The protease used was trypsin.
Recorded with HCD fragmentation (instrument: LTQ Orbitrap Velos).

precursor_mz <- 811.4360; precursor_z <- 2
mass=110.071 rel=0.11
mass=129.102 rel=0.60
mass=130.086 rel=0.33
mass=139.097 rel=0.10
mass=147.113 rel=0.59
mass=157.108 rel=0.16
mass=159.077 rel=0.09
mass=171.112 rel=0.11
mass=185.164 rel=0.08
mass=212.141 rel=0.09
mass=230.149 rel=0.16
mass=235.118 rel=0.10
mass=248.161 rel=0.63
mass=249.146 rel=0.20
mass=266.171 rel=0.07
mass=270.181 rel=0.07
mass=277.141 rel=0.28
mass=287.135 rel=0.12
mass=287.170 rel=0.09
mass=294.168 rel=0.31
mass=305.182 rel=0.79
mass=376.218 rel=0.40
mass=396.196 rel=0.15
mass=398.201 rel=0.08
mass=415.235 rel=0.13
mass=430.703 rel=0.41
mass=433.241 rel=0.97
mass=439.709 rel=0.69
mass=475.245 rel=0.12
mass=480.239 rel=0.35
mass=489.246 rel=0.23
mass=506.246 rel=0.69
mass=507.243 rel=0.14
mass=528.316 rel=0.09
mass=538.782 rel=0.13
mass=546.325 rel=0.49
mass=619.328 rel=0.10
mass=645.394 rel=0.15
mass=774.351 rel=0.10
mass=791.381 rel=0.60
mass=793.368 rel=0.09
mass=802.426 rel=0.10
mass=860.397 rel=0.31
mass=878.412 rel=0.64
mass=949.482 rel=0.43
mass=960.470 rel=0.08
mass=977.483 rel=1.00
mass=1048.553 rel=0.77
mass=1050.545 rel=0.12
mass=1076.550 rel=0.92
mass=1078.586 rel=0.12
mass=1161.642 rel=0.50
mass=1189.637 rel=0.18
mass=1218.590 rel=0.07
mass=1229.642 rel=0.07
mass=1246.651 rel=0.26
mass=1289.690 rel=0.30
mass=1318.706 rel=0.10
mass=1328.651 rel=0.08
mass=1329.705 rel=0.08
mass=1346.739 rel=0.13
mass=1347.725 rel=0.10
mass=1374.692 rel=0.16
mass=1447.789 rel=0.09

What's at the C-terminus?
Lysine, symbol K.

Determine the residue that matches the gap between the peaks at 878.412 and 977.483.
The observed gap, 99.071, agrees with the residue mass of valine (V), 99.068.

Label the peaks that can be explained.
- y1, 147.113
- y2, 248.161
- y3, 305.182
- y4, 376.218
- y5, 433.241
- y6, 546.325
- y7, 645.394
- b2, 294.168
- b4, 506.246
- b5, 619.328
- b7, 791.381
- b8, 878.412
- b8^2+, 439.709
- b9, 977.483
- b9^2+, 489.246
- b10, 1076.550
- b10^2+, 538.782
- b11, 1189.637
- b12, 1246.651
- y1-H2O, 129.102
- y1-NH3, 130.086
- y2-H2O, 230.149
- y3-H2O, 287.170
- y5-H2O, 415.235
- y6-H2O, 528.316
- b2-NH3, 277.141
- b7-NH3, 774.351
- b8-H2O, 860.397
- b8-H2O^2+, 430.703
- b9-H2O^2+, 480.239
- b12-NH3, 1229.642
- a2, 266.171
- a9, 949.482
- a10, 1048.553
- a11, 1161.642
- p-H2O^2+, 802.426
- int GT, 159.077
- int IG, 171.112
- int HP, 235.118
- int VIG, 270.181
- int GAGT, 287.135
- immonium H, 110.071

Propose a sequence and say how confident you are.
{"RHPDIGDSVVIGAGTK": "99%"}

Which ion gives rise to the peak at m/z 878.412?
The m/z 878.412 peak is b8, meaning the first 8 residues (RHPDIGDS), charge 1+.